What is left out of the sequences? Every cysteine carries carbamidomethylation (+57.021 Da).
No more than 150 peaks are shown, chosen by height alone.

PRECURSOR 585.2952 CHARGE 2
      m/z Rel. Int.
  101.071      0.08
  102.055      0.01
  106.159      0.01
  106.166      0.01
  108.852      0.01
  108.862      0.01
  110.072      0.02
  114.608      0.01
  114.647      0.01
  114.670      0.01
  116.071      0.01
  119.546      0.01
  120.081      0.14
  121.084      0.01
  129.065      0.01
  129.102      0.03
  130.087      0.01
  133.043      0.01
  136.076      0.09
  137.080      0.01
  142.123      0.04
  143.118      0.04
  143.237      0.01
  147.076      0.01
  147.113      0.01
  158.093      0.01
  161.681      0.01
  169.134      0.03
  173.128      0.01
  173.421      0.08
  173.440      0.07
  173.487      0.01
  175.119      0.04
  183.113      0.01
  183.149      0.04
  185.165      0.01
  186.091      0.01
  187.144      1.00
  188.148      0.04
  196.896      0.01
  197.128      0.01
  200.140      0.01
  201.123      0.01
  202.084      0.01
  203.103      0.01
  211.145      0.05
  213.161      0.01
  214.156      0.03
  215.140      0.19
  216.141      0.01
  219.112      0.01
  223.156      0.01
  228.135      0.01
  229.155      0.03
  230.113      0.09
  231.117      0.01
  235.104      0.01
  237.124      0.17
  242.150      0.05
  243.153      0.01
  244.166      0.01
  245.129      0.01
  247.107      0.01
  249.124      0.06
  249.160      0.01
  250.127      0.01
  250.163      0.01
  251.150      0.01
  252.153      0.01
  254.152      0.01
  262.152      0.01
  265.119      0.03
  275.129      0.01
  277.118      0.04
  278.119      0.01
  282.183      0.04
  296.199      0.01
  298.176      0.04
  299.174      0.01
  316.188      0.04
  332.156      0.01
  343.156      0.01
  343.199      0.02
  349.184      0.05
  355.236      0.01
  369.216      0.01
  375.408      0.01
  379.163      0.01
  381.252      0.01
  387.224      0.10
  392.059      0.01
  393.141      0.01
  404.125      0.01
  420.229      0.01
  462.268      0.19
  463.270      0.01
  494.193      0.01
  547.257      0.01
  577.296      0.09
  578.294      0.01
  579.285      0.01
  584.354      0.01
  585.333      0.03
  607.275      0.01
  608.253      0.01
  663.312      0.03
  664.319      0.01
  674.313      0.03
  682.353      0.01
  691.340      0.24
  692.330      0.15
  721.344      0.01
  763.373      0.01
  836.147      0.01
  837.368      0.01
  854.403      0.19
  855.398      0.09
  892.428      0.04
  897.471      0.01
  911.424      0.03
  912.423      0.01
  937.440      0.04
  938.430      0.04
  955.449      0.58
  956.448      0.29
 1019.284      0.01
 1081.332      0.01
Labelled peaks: 175.119 (y1) | 262.152 (y2) | 349.184 (y3) | 462.268 (y4) | 577.296 (y5) | 691.340 (y6) | 854.403 (y7) | 955.449 (y8) | 215.140 (b2) | 316.188 (b3) | 158.093 (y1-NH3) | 332.156 (y3-NH3) | 674.313 (y6-NH3) | 937.440 (y8-H2O) | 938.430 (y8-NH3) | 197.128 (b2-H2O) | 298.176 (b3-H2O) | 187.144 (a2) | 173.128 (internal LS-CO) | 183.113 (internal LS-H2O) | 201.123 (internal LS) | 237.124 (internal TY-CO) | 247.107 (internal TY-H2O) | 265.119 (internal TY) | 379.163 (internal TYN) | 393.141 (internal YND) | 494.193 (internal TYND) | 136.076 (imm(Y)) | 137.080 (imm(Y) 13C) | 188.148 (a2 13C) | 216.141 (b2 13C) | 463.270 (y4 13C) | 578.294 (y5 13C) | 956.448 (y8 13C)
Possible sequences: {"TITYNDLSSR": "secure"}
Chemical formula: C49H80N14O19
Calculated monoisotopic mass: 1168.5724 Da
Precursor mass error: +2.9 ppm
Order not shown by the fragments: T1-I2

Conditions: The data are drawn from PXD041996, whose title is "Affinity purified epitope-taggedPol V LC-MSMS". Sample species: Arabidopsis thaliana. Sample details: strain: T87 cell line; material: cultured cells; genotype: stably expressing 3xFLAG-10xHis-NRPE1 and GFP; extract: anti-FLAG affinity purified Pol V complex; medium: JPL3 medium. Digestion was done with trypsin. The fragmentation method was HCD, and the measurements were made on Q Exactive.